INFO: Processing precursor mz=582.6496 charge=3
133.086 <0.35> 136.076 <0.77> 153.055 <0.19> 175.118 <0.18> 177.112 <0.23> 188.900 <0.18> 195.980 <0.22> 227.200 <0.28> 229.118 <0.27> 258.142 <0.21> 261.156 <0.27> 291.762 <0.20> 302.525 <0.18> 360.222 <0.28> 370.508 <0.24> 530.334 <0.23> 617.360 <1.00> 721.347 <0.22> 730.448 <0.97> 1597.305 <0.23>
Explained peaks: 617.360 = y6, 730.448 = y7, 360.222 = y3, 261.156 = y2, 229.118 = int VE, 530.334 = y5
Assignment: ETVEVVEMVLSGLVNK (confidence 90%)
PTMs: none; Calculated mass: 1744.9281 Da; Matched intensity: 45%; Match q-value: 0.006; Measured neutral mass: 1744.927 Da; Residues the ladder does not order: E1-V9, G12-L13, N15-K16

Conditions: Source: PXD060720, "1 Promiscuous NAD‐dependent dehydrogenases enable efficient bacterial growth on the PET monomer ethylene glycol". The biological material was derived from Paracoccus denitrificans SD1. Sample conditions: material: cells. Enzymatic digestion was performed using trypsin. The measurements used Orbitrap Exploris 480 as the mass spectrometer and HCD for fragmentation.